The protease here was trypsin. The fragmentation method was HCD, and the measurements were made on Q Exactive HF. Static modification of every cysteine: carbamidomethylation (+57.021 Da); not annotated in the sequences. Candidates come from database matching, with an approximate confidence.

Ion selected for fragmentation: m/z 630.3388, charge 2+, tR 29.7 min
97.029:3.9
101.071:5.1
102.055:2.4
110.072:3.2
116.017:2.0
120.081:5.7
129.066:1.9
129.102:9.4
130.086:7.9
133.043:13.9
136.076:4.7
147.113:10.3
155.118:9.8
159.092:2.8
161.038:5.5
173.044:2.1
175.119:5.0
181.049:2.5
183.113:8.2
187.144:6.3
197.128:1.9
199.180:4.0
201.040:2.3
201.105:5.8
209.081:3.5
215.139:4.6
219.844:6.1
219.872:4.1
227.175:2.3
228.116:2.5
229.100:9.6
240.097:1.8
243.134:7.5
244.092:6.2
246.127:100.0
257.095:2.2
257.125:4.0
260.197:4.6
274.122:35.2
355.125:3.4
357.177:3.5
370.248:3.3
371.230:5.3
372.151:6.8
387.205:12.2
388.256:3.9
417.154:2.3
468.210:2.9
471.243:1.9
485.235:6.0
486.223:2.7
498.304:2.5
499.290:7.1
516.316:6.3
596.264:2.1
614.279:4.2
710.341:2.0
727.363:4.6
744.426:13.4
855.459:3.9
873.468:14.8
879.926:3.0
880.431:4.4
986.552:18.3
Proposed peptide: CLLELDQQIK (0.99)
Formula: C54H94N14O18S | Mass error: +3.1 ppm | Matched intensity: 70% | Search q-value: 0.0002 | Observed mass: 1258.663 Da
Peak labels:
246.127  a2
274.122  b2
986.552  y8
873.468  y7
133.043  a1
744.426  y6
387.205  b3
147.113  y1
129.102  y1-H2O
130.086  y1-NH3
243.134  int. LE
499.290  y4-NH3
372.151  int. DQQ
516.316  y4
244.092  int. DQ
485.235  int. LDQQ
371.230  y3-NH3
101.071  immonium Q
215.139  int. LE-CO
260.197  y2
199.180  int. LL-CO
257.125  int. QQ
855.459  y7-H2O
388.256  y3
357.177  int. LDQ
498.304  y4-H2O
102.055  immonium E
227.175  int. LL
471.243  int. LELD